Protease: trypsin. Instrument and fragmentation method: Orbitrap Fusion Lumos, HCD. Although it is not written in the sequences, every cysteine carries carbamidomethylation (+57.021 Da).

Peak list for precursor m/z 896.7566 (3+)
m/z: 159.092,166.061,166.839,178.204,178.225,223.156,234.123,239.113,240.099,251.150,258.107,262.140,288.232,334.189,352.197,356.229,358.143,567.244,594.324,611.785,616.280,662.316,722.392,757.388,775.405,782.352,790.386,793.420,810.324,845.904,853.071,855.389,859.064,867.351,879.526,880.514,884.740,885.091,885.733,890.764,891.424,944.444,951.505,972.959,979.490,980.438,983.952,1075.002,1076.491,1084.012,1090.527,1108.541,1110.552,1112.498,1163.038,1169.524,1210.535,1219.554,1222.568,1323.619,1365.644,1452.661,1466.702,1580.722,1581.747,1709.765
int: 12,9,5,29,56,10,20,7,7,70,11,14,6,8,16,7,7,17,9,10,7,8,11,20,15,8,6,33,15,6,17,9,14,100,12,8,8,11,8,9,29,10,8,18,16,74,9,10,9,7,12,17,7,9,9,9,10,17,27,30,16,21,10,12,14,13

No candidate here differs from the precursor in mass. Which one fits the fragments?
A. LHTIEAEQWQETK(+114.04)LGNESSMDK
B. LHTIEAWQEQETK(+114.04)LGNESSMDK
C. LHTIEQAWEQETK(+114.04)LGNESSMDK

It's C: LHTIEQAWEQETK(+114.04)LGNESSMDK. How many b and y ions match? 19 for A, 22 for B and 24 for C.

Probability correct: 99%
Labelled peaks: 159.09 W immonium | 223.16 a2 | 239.11 int HT | 240.10 int EQ-H2O | 251.15 b2 | 258.11 int EQ | 262.14 y2 | 334.19 b3-H2O | 352.20 b3 | 356.23 int K(+114.04)L | 567.24 y5 | 594.32 b5 | 611.79 y10++ | 662.32 y11++ | 775.41 b7-H2O | 782.35 y13-NH3++ | 793.42 b7 | 810.32 y7 | 845.90 b13-H2O++ | 855.39 y14++ | 859.06 y21+++ | 867.35 y8 | 951.51 a8 | 979.49 b8 | 980.44 y9 | 983.95 y16++ | 1090.53 b9-H2O | 1108.54 b9 | 1112.50 y18++ | 1219.55 y20++ | 1222.57 y10 | 1323.62 y11 | 1365.64 b11 | 1452.66 y12 | 1466.70 b12 | 1580.72 y13 | 1709.77 y14